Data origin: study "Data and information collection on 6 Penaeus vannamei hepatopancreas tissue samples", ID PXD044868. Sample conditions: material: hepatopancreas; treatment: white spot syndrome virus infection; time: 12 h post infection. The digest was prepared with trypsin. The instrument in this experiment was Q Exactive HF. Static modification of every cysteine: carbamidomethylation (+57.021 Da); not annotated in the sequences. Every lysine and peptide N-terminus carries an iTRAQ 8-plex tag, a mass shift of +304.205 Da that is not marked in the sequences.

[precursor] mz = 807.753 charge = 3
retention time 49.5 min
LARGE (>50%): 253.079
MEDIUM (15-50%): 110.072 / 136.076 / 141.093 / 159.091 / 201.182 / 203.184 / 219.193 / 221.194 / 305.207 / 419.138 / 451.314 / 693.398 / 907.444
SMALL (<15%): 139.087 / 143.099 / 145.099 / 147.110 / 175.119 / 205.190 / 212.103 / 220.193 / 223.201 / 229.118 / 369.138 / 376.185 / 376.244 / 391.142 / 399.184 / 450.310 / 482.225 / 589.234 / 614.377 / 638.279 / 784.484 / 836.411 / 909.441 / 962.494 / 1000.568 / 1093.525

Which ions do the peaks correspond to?
y1 +K: 451.314
y2 +Y: 614.377
y4 +GL: 784.484
y6 +SE: 1000.568
b1 +A: 376.244
b5: 836.411
b6 +A: 907.444
b7 +W: 1093.525
imm(Y): 136.076
imm(W): 159.091

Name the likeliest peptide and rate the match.
AMAEEAWQTVSEGLYK
Confidence: 99%

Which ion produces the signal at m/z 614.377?
What appears at m/z 614.377 is y2, namely the last 2 residues (YK), charge 1+.